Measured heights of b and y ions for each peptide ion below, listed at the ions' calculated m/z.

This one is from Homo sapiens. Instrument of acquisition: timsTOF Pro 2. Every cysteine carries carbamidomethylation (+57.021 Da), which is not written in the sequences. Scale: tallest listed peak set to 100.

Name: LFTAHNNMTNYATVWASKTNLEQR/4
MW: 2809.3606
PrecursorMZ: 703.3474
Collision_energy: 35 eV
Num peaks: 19
303.1775 60 y2
444.7485 98 y7++
515.7424 58 b9++
523.7831 86 y9++
545.3042 55 y4
616.8228 85 y10++
659.3471 17 y5
716.8808 32 y12++
752.3994 77 y13++
760.3948 65 y6
798.3893 74 b7
833.9310 100 y14++
888.4897 68 y7
890.9525 58 y15++
918.4303 72 b16++
975.5218 57 y8
1046.5588 34 y9
1144.5204 62 b10
1232.6382 15 y10

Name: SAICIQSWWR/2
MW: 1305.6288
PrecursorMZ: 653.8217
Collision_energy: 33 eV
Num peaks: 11
272.1605 28 b3
361.1983 30 y2
432.1911 18 b4
545.2752 22 b5
547.2776 28 y3
634.3096 100 y4
673.3338 18 b6
762.3682 80 y5
875.4523 64 y6
1035.4829 96 y7
1148.5670 12 y8

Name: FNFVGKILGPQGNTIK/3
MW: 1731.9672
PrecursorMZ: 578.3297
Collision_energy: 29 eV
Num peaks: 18
262.1186 100 b2
361.2445 16 y3
409.1870 70 b3
475.2875 11 y4
508.2554 32 b4
532.3090 43 y5
584.8561 64 y11++
613.3668 93 y12++
660.3675 12 y6
662.9010 12 y13++
736.4352 11 y14++
757.4203 86 y7
793.4567 28 y15++
806.4559 11 b7
814.4418 86 y8
927.5258 92 y9
1040.6099 51 y10
1225.7263 11 y12

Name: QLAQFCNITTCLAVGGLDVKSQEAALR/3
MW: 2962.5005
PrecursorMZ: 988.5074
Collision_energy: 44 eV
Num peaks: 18
430.2773 14 y4
441.2456 37 b4
588.3140 21 b5
615.3461 38 y11++
672.3675 56 y13++
774.4105 14 y7
944.5015 79 y18++
975.4717 15 b8
995.0253 14 y19++
1001.5738 18 y9
1108.5889 32 y21++
1116.6007 14 y10
1188.6041 100 y22++
1262.1383 58 y23++
1286.7063 14 y12
1343.7278 18 y13
1361.6862 56 y25++
1626.9174 17 y16

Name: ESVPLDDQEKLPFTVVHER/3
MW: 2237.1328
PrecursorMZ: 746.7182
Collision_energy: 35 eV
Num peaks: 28
270.6481 78 y4++
304.1616 30 y2
316.1503 9 b3
441.2205 21 y3
492.7667 40 y8++
540.2889 37 y4
549.3087 79 y9++
613.3562 63 y10++
627.8143 35 b11++
639.3573 23 y5
641.3141 19 b6
676.3406 50 b12++
740.4050 52 y6
741.9068 21 y12++
799.4203 20 y13++
856.9338 43 y14++
884.3996 10 b8
887.4734 24 y7
913.4758 58 y15++
962.0021 100 y16++
984.5261 47 y8
1013.4422 22 b9
1055.0524 29 y18++
1141.5371 40 b10
1225.7052 9 y10
1254.6212 34 b11
1482.8064 10 y12
1498.7424 22 b13

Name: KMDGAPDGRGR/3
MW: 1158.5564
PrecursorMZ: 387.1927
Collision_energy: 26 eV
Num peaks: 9
329.1750 83 y6++
393.2043 100 y8++
445.2630 58 y4
450.7177 58 y9++
493.2296 25 b10++
503.2282 90 b5
516.2380 69 y10++
560.2899 31 y5
657.3427 29 y6